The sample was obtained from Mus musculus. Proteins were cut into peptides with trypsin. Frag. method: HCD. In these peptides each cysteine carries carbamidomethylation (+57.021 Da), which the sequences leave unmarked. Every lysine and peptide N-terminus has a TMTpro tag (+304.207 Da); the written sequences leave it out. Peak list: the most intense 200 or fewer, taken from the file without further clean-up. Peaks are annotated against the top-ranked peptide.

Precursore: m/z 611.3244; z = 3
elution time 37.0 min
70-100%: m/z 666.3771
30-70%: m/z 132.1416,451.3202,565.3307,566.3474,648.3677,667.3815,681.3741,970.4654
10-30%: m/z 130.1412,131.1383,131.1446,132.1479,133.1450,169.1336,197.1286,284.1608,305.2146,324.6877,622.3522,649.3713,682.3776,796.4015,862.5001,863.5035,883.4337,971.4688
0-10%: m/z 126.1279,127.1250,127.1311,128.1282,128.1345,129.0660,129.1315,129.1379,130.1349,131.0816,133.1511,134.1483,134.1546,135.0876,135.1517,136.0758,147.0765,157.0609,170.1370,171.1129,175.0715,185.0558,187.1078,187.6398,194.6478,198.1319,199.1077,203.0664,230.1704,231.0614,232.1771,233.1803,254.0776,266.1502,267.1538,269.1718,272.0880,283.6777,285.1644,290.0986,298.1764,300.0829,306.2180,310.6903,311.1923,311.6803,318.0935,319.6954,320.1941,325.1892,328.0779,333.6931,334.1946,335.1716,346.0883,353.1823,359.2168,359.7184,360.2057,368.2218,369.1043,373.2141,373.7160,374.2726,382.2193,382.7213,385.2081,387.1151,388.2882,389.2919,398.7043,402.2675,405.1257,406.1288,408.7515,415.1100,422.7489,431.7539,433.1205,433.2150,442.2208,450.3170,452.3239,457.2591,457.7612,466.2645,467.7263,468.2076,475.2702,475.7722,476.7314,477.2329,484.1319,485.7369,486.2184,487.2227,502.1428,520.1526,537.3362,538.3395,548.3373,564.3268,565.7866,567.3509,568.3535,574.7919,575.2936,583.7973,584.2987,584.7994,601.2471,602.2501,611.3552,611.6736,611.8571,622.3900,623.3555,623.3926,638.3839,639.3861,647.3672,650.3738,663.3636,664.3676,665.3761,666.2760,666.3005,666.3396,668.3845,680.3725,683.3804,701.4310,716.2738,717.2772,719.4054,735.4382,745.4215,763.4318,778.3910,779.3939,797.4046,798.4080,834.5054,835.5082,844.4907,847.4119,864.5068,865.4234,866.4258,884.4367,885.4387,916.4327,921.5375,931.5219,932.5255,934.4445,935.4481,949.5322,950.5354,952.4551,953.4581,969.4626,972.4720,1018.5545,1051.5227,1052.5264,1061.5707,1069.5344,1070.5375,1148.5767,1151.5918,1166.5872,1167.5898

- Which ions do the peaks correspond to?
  {"451.32": "y1 +K", "566.35": "y2 +D", "283.68": "y2²⁺", "681.37": "y3 +D", "796.40": "y4 +D", "398.70": "y4²⁺", "883.43": "y5 +S", "442.22": "y5²⁺", "970.47": "y6 +S", "485.74": "y6²⁺", "1069.53": "y7 +V", "1166.59": "y8 +P", "583.80": "y8²⁺", "402.27": "b1 +P", "565.33": "b2 +Y", "666.38": "b3 +T", "763.43": "b4 +P", "862.50": "b5 +V", "949.53": "b6 +S", "1151.59": "b8 +SD", "548.34": "y2-H2O", "663.36": "y3-H2O", "778.39": "y4-H2O", "865.42": "y5-H2O", "433.22": "y5-H2O²⁺", "952.46": "y6-H2O", "476.73": "y6-H2O²⁺", "1051.52": "y7-H2O", "1148.58": "y8-H2O", "574.79": "y8-H2O²⁺", "648.37": "b3-H2O", "745.42": "b4-H2O", "844.49": "b5-H2O", "931.52": "b6-H2O", "1018.55": "b7-H2O", "374.27": "a1", "537.34": "a2", "638.38": "a3", "735.44": "a4", "834.51": "a5", "921.54": "a6", "147.08": "int SS-CO", "157.06": "int SS-H2O", "169.13": "int PV-CO", "171.11": "int TP-CO", "175.07": "int SS", "185.06": "int SD-H2O", "187.11": "int VS", "197.13": "int PV", "199.11": "int TP", "203.07": "int SD", "231.06": "int DD", "266.15": "int PVS-H2O", "272.09": "int SSD-H2O", "284.16": "int PVS", "290.10": "int SSD", "298.18": "int TPV", "300.08": "int SDD-H2O", "318.09": "int SDD", "346.09": "int DDD", "385.21": "int TPVS", "405.13": "int SSDD", "433.12": "int SDDD", "486.22": "int PVSSD", "601.25": "int PVSSDD", "136.08": "immonium Y", "305.21": "tag ion", "126.13": "reporter", "127.13": "reporter", "127.13": "reporter", "128.13": "reporter", "128.13": "reporter", "129.13": "reporter", "129.14": "reporter", "130.13": "reporter", "130.14": "reporter", "131.14": "reporter", "131.14": "reporter", "132.14": "reporter", "132.15": "reporter", "133.15": "reporter", "133.15": "reporter", "134.15": "reporter", "134.15": "reporter", "135.15": "reporter", "170.14": "int PV-CO M+1", "198.13": "int PV M+1", "267.15": "int PVS-H2O M+1", "285.16": "int PVS M+1", "306.22": "tag ion M+1", "406.13": "int SSDD M+1", "452.32": "y1 M+1", "477.23": "y6-H2O²⁺ M+1", "487.22": "int PVSSD M+1", "538.34": "a2 M+1", "567.35": "y2 M+1", "568.35": "y2 M+2", "575.29": "y8-H2O²⁺ M+1", "584.30": "y8²⁺ M+1", "584.80": "y8²⁺ M+2", "602.25": "int PVSSDD M+1", "639.39": "a3 M+1", "649.37": "b3-H2O M+1", "650.37": "b3-H2O M+2", "664.37": "y3-H2O M+1", "667.38": "b3 M+1", "668.38": "b3 M+2", "682.38": "y3 M+1", "683.38": "y3 M+2", "779.39": "y4-H2O M+1", "797.40": "y4 M+1", "798.41": "y4 M+2", "835.51": "a5 M+1", "863.50": "b5 M+1", "864.51": "b5 M+2", "866.43": "y5-H2O M+1", "884.44": "y5 M+1", "885.44": "y5 M+2", "932.53": "b6-H2O M+1", "950.54": "b6 M+1", "953.46": "y6-H2O M+1", "971.47": "y6 M+1", "972.47": "y6 M+2", "1052.53": "y7-H2O M+1", "1070.54": "y7 M+1", "1167.59": "y8 M+1"}

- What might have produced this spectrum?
  PYTPVSSDDDK
Estimated confidence: high, 99%
Runners-up: none found

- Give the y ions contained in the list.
  y1, y2, y3, y4, y5, y6, y7 and y8.

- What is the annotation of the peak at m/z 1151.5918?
  The signal at m/z 1151.5918 corresponds to b8, namely the first 8 residues (PYTPVSSD), charge 1+.